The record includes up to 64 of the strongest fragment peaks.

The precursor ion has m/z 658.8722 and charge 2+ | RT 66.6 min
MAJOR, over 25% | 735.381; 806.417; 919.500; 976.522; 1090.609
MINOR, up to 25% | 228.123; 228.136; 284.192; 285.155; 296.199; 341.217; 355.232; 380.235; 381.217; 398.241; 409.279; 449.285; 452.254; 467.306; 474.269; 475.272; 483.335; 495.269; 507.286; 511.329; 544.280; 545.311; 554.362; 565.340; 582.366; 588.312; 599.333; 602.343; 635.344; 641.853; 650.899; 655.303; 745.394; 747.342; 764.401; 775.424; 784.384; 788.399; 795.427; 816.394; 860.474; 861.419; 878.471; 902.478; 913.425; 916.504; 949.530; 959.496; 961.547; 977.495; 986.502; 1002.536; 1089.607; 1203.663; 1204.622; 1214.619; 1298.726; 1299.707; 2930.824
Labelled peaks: y4 474.27; y5 +N 588.31; y6 +F 735.38; y7 +A 806.42; y8 +L 919.50; y9 +G 976.52; y10 +I 1089.61; y10(2+) 545.31; y11 +N 1203.66; b2 +IN 228.14; b3 +I 341.22; b4 +G 398.24; b5 +L 511.33; b6 +A 582.37; y7-H2O 788.40; y8-NH3 902.48; y9-NH3 959.50; b4-H2O 380.24; b4-NH3 381.22; b6-NH3 565.34; int. NIG 285.16; y10 isotope 1090.61
First choice: INIGLAFNEAVR
Match confidence: 0.99
PTMs: none
Calculated mass: 1315.7248 Da
Error: +3.8 ppm
Intensity explained: 77%
Bond coverage: 8 of 11
From protein: urocanate hydratase (QVE165_LOCUS45393, A0A815V8T0)
Location: 518-529
Precursor neutral mass: 1315.730 Da
Order not shown by the fragments: E9-R12

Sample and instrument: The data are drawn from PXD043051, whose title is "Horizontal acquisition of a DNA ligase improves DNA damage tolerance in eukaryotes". Organism(s): Adineta vaga. Experimental condition: material: whole animal soluble protein extract. The proteins underwent trypsin digestion. Spectra were acquired on timsTOF Pro.